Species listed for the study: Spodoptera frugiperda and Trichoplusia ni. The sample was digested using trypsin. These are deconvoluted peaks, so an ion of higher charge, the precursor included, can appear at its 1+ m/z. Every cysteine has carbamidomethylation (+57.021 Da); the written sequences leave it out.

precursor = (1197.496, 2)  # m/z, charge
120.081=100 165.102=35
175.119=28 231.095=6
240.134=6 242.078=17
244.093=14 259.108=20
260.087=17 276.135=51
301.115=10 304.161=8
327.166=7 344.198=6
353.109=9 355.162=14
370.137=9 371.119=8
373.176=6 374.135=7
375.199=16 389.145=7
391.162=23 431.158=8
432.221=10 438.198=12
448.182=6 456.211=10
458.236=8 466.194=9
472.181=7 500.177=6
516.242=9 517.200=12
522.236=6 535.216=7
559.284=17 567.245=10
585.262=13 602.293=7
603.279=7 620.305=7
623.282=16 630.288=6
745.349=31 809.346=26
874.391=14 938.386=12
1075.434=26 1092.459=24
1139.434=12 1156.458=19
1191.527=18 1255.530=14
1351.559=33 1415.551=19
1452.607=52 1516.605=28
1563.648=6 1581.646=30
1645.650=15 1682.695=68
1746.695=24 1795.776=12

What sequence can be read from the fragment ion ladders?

Precursor m/z 1197.496, charge 2+, neutral mass 2392.977 Da.

Stepping through the y ions from the C-terminus, beginning from water plus a proton (19.018):
y1 175.119: +156.101 = R
y2 304.161: +129.042 = E
y3 375.199: +71.038 = A
y4 522.236: +147.037 = M(+15.99)
y5 623.282: +101.046 = T
y? 809.346: +186.064 = a gap consistent with W, or A + D, or E + G
y? 938.386: +129.040 = E
y? 1156.458: +218.072 = a gap consistent with A + M(+15.99), or M + S
y? 1255.530: +99.072 = V
y? 1415.551: +160.021 = C(+57.02)
y? 1516.605: +101.054 = T
y? 1645.650: +129.045 = E
y? 1746.695: +101.045 = T
Going from the last y ion to the whole peptide (MH+): 647.29 = an unread stretch

b fragments, read from the N-terminus, starting with one proton (1.007):
b2 276.135: +275.128 = a gap consistent with F + Q, or K + M(+15.99)
b3 391.162: +115.027 = D
b4 448.182: +57.020 = G
b5 535.216: +87.034 = S

Given the precursor mass, the b ion at 535.216 and the y ion at 1746.695 break bonds that are 113.08 apart: L/I

What the steps support is [gap 275.128]DGSLTETCV[gap 218.072]E[gap 186.064]TM[Oxidation]AER; they leave the rest open. Mass does not tell L from I, so L stands for either.

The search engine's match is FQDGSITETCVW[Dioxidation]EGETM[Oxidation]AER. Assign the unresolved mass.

FQ accounts for the 275.128 gap (calc. 275.127).
W[Dioxidation] accounts for the 218.072 gap (calc. 218.069).
GE accounts for the 186.064 gap (calc. 186.064).
The whole peptide comes to 2392.979 Da, against 2392.977 measured.

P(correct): 90%
Marked peaks:
175.119 → y1
304.161 → y2
375.199 → y3
522.236 → y4
623.282 → y5
809.346 → y7
938.386 → y8
1156.458 → y9
1255.530 → y10
1415.551 → y11
1516.605 → y12
1645.650 → y13
1746.695 → y14
276.135 → b2
391.162 → b3
448.182 → b4
535.216 → b5
458.236 → y4-CH4SO
559.284 → y5-CH4SO
745.349 → y7-CH4SO
874.391 → y8-CH4SO
1092.459 → y9-CH4SO
1139.434 → y9-NH3
1191.527 → y10-CH4SO
1351.559 → y11-CH4SO
1452.607 → y12-CH4SO
1581.646 → y13-CH4SO
1682.695 → y14-CH4SO
1795.776 → y15-CH4SO
259.108 → b2-NH3
374.135 → b3-NH3
431.158 → b4-NH3
517.200 → b5-H2O
630.288 → b6-H2O
231.095 → int(TE)
242.078 → int(DGS-H2O)
244.093 → int(QD)
260.087 → int(DGS)
301.115 → int(QDG)
120.081 → immonium F